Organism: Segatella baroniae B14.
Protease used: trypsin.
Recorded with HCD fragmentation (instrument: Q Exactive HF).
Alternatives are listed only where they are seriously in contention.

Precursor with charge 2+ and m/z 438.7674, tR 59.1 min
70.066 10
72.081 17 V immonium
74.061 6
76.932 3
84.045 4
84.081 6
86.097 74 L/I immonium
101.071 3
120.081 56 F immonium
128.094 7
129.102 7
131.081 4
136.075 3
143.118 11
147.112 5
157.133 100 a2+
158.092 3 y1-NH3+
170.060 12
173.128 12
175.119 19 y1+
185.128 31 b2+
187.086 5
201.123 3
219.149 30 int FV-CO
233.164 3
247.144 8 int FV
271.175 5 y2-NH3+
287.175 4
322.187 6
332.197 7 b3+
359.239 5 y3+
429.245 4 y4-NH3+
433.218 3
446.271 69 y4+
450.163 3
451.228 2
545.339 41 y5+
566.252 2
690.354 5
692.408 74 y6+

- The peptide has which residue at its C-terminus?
  The residue is arginine (R).

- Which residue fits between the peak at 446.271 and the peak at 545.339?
  With a residue mass of 99.068, valine (V) matches the gap of 99.068.

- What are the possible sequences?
  AIFVSALR
Probability: 99%
Other candidates: none close

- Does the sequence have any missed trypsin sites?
  None were missed.